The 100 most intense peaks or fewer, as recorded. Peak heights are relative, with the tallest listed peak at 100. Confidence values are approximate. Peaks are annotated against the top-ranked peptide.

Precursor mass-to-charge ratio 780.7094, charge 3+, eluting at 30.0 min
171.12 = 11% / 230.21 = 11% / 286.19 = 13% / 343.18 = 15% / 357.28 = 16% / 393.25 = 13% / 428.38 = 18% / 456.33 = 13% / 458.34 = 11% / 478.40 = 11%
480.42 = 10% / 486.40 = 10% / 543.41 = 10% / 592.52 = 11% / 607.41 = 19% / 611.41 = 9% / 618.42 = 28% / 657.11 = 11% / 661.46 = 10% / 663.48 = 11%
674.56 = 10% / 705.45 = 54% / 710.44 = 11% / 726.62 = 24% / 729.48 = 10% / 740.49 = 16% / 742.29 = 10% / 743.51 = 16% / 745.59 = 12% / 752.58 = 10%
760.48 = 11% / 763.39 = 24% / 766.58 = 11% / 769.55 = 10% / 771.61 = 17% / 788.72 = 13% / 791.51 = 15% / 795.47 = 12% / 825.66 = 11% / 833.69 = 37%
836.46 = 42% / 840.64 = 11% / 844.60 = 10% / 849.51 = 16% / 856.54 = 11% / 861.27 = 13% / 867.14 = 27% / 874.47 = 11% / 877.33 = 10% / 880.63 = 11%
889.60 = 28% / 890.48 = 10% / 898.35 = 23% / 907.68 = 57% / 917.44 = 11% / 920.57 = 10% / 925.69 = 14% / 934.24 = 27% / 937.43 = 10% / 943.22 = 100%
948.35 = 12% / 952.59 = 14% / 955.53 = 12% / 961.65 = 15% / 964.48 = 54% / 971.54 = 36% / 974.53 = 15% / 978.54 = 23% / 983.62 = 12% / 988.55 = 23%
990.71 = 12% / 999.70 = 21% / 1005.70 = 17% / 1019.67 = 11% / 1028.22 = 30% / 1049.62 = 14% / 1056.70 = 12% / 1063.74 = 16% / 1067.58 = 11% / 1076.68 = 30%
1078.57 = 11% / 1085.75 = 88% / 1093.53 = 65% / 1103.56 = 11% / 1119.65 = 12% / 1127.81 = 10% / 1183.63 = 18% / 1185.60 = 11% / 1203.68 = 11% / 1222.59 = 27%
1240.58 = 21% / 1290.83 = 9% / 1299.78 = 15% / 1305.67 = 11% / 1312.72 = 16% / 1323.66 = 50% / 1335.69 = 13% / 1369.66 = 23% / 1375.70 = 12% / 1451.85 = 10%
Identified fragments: 618.42 y(6), 705.45 y(7), 836.46 y(8), 964.48 y(10), 1093.53 y(11), 1222.59 y(12), 1323.66 y(13), 726.62 y(14) 2+, 833.69 y(16) 2+, 907.68 y(17) 2+, 943.22 y(18) 2+, 999.70 y(19) 2+, 1028.22 y(20) 2+, 1085.75 y(21) 2+, 171.12 b(2), 286.19 b(3), 343.18 b(4), 456.33 b(5), 889.60 b(9), 760.48 a(8), 934.24 b(19) 2+ or y(18)-H2O 2+
ID: AVDGIAFNTKTEEGAMSGSEAVR (99%)
Mods: none | Elemental formula: C97H158N28O37S | Monoisotopic mass: 2339.1063 Da | Mass error: +0.0 ppm | Bond coverage: 14 of 22

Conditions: The sample: run type: fraction series; organism: Candidatus Nanohaloarchaeum antarcticus with Halorubrum lacusprofundi (enrichment co-culture); material: cells (whole cell protein extract); extract: SDS-PAGE gel slice, in-gel trypsin digest; fraction: gel slice 52-95 kDa. The peptides result from digestion with trypsin. MS used: Orbitrap Fusion Lumos. The fragment scans are low resolution (about ±0.5 m/z).